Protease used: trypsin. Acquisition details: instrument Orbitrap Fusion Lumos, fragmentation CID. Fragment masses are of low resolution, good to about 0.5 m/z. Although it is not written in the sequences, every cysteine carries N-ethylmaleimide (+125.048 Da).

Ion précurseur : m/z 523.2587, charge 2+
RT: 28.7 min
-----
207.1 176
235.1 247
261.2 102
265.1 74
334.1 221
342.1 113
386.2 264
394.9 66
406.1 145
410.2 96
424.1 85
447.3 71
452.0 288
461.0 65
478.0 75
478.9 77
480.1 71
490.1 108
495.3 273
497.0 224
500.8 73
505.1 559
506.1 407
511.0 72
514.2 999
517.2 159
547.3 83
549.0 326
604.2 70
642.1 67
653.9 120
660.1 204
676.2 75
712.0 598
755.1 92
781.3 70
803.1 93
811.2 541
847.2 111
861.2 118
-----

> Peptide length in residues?
Peptide length = 8 residues.

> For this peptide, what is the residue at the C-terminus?
R = arginine.

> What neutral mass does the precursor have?
1044.503 Da, found by subtracting 1.00728 from the m/z and multiplying the difference by 2.

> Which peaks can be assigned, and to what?
y3 +PNR at 386.2, y4 +Y at 549.0, y5 +Y at 712.0, y6 +V at 811.2, y6 2+ at 406.1, b2 +SF at 235.1, b3 +V at 334.1, b4 +Y at 497.0, b5 +Y at 660.1, b4-H2O at 478.9, b5-H2O at 642.1, a2 at 207.1, p-H2O 2+ at 514.2

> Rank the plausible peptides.
SFVYYPNR [99%]

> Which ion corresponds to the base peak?
m/z 514.2 is p-H2O 2+: the whole peptide after loss of water.

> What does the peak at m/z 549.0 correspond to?
The annotation at m/z 549.0 is y4, which stands for the last 4 residues (YPNR), charge 1+.

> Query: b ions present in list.
b2, b3, b4 and b5.

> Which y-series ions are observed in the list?
y3, y4, y5 and y6.